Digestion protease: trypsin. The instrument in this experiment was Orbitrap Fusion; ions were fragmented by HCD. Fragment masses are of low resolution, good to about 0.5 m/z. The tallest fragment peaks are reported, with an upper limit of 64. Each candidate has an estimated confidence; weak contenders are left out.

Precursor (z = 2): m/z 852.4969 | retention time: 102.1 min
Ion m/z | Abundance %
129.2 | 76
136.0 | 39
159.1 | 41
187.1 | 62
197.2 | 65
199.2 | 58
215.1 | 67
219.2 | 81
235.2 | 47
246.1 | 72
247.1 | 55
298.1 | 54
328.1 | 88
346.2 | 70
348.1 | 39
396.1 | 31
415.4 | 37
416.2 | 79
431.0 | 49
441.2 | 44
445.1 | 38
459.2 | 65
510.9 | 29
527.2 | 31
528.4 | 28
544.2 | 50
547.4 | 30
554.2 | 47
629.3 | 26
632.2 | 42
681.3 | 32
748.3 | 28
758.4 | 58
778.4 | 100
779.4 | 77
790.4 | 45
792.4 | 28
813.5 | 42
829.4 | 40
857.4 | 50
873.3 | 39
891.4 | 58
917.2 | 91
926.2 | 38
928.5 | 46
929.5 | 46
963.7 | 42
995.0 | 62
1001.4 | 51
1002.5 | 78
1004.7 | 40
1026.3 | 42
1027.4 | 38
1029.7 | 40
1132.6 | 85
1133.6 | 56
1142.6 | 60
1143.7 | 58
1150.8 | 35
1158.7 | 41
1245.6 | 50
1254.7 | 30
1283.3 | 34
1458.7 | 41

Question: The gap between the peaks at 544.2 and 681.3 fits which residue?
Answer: They sit 137.1 apart, and that matches histidine (H) (residue mass 137.1).

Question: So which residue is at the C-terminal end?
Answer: Glutamine (Q)

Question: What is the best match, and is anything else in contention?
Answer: LTMLLLQLPHIGQVQ
Confidence in the match: high

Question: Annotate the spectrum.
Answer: a2 at 187.1 | b2 at 215.1 | y2 at 246.1 | b3 at 346.2 | b4 at 459.2 | y5 at 544.2 | y6 at 681.3 | y7 at 778.4 | b7 at 813.5 | y8 at 891.4 | y10 at 1132.6 | y10 isotope at 1133.6 | y11 at 1245.6

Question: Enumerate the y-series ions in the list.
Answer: y2, y5, y6, y7, y8, y10 and y11.